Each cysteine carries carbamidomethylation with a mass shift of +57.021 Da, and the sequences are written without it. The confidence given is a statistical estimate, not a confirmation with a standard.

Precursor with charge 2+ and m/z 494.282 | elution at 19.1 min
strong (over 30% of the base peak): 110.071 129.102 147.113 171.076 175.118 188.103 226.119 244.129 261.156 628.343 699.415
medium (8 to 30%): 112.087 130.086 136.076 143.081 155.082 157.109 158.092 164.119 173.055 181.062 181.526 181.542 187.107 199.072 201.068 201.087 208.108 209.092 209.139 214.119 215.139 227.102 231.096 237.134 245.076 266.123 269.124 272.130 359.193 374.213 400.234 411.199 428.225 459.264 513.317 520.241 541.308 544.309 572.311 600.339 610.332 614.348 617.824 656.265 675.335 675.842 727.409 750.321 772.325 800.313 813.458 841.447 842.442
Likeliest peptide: RDGVISVNK
Confidence: 99%
Other contenders: -
PTMs: none | Chemical formula: C41H74N14O14 | Share of listed intensity explained: 39% | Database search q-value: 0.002 | Precursor neutral mass: 986.549 Da
Labelled peaks:
| m/z | ion |
|---|---|
| 112.087 | imm. R-NH3 |
| 129.102 | y1-H2O |
| 130.086 | y1-NH3 |
| 147.113 | y1 |
| 244.129 | y2-NH3 |
| 261.156 | y2 |
| 411.199 | b4-NH3 |
| 428.225 | b4 |
| 513.317 | a5 |
| 541.308 | b5 |
| 610.332 | b6-H2O |
| 628.343 | b6 |
| 699.415 | a7 |
| 727.409 | b7 |
| 813.458 | a8 |
| 841.447 | b8 |

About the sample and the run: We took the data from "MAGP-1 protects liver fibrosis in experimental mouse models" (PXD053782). Sampled organism(s): Mus musculus. Sample details: material: liver extracellular matrix scaffold; genotype: wild type (Mfap2+/+ littermate); treatment: carbon tetrachloride (CCl4) injection; time: 8 weeks of CCl4; extract: decellularized insoluble matrix, in-solution digest. Digestion enzyme: trypsin. Data were collected with HCD fragmentation on LTQ Orbitrap Elite.